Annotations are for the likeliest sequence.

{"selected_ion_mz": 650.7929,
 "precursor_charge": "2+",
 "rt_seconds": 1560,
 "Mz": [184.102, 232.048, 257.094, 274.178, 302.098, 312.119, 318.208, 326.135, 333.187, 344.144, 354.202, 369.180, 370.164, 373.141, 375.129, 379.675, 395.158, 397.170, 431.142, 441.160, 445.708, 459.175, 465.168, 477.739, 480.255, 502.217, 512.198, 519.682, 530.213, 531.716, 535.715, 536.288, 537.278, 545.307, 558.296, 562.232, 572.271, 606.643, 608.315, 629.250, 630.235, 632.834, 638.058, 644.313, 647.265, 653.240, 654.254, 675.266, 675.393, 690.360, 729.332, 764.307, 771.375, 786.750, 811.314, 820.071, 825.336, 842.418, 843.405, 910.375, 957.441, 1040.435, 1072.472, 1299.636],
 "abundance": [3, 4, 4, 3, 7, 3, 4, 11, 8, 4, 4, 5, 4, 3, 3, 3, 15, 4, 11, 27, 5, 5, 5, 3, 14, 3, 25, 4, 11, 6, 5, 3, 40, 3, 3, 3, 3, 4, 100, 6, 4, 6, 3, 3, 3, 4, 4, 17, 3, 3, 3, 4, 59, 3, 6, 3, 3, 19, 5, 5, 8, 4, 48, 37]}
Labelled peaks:
608.315  y6
771.375  y7
1072.472  y10
537.278  y5
441.160  b4-H2O
512.198  b5-H2O
842.418  y8
675.266  b6-H2O
480.255  y4
530.213  b5
326.135  b3-H2O
333.187  y3
957.441  y9
302.098  int(DDA)
459.175  b4
344.144  b3
764.307  b7
502.217  a5
Top hit: EVDDAYAGFASR, 99%
Mods: none; Elemental formula: C56H81N15O21; Matched intensity: 64%; Bond coverage: 8 of 11; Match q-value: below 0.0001; Source protein: Peptidyl-prolyl cis-trans isomerase, hypothetical (BruAb1_0703, Q57E56); Observed mass: 1299.571 Da; Order not fixed by the main ion series: E1-V2, A10-R12

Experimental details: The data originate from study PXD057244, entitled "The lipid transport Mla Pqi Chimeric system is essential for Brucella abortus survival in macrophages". Sampled organism(s): Brucella abortus. Experimental condition: material: cell lysate; extract: Strep-tag affinity pull-down of MpcA (MagStrep XT beads). The digesting enzyme was trypsin. Which instrument? timsTOF Pro.